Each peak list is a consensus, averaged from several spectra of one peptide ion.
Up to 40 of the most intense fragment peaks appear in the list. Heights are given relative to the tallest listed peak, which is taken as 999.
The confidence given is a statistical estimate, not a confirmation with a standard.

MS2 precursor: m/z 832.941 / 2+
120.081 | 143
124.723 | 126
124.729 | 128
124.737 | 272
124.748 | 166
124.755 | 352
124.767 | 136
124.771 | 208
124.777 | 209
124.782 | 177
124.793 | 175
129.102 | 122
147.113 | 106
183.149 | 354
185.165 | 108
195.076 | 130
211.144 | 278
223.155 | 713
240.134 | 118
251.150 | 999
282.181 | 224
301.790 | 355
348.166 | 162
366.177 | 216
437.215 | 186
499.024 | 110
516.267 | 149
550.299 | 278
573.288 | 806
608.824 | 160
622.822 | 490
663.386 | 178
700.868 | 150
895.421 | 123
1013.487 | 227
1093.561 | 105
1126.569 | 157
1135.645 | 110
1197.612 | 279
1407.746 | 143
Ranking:
#1 HLDALLSSGHNVVGVF (99%)
Calculated mass: 1663.8682 Da
Matched intensity: 46%
From protein: Methionyl-tRNA formyltransferase (fmt, P23882)
Location: 19-34
Species: Escherichia coli
Identified fragments:
120.081 | 143 imm F
124.723 | 126 n/a
124.729 | 128 n/a
124.737 | 272 n/a
124.748 | 166 n/a
124.755 | 352 n/a
124.767 | 136 n/a
124.771 | 208 n/a
124.777 | 209 n/a
124.782 | 177 n/a
124.793 | 175 n/a
129.102 | 122 n/a
147.113 | 106 n/a
183.149 | 354 n/a
185.165 | 108 n/a
195.076 | 130 n/a
211.144 | 278 n/a
223.155 | 713 a2+
240.134 | 118 n/a
251.150 | 999 b2+
282.181 | 224 n/a
301.790 | 355 n/a
348.166 | 162 b3-H2O+
366.177 | 216 b3+
437.215 | 186 b4+
499.024 | 110 n/a
516.267 | 149 b10++
550.299 | 278 b5+
573.288 | 806 b11++
608.824 | 160 n/a
622.822 | 490 b12++
663.386 | 178 b6+
700.868 | 150 b14++
895.421 | 123 n/a
1013.487 | 227 n/a
1093.561 | 105 n/a
1126.569 | 157 n/a
1135.645 | 110 n/a
1197.612 | 279 n/a
1407.746 | 143 n/a

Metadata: Sample source (organism): Escherichia coli. The technique used to fragment the peptides was HCD.